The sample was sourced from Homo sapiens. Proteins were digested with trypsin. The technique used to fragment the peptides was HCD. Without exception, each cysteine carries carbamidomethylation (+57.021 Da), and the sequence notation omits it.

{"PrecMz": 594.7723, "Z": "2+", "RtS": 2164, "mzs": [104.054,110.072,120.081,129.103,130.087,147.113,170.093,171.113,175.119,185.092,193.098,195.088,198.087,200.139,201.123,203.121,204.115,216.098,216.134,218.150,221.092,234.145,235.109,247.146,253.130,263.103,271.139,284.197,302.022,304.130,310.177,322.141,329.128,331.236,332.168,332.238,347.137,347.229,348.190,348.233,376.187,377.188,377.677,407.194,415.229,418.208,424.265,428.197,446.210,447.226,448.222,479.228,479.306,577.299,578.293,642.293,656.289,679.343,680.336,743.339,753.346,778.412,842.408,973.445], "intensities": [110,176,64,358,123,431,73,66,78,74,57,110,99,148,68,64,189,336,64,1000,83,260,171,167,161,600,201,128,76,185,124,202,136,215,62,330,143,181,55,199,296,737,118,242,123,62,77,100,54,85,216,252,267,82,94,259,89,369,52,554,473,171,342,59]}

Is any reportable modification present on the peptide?
Yes, record oxidation on M10.

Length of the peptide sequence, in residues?
It has 12 residues.

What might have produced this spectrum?
1. GGTMVTYGGM(ox)AK: 0.99

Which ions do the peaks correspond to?
immonium M = 104.054, y1-H2O = 129.103, y1-NH3 = 130.087, y1 = 147.113, b3-H2O = 198.087, y2-H2O = 200.139, y2-NH3 = 201.123, b3 = 216.098, y2 = 218.150, int. TYG-H2O = 304.130, int. TYG = 322.141, b4-H2O = 329.128, b4 = 347.137, y5-CH4SO = 415.229, b5-H2O = 428.197, b5 = 446.210, y5 = 479.228, y6-CH4SO = 578.293, y6 = 642.293, y7-CH4SO = 679.343, y7 = 743.339, y8-CH4SO = 778.412, y8 = 842.408, y9 = 973.445

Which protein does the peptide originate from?
Enoyl-[acyl-carrier-protein] reductase, mitochondrial (MECR, Q9BV79), residues 279 to 290.

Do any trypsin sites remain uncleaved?
Zero missed sites.

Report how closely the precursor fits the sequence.
Against the calculated m/z of 594.7730, the error is -1.2 ppm.

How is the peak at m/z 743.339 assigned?
The peak at m/z 743.339 is the ion y7, which here means the last 7 residues (TYGGMAK), charge 1+.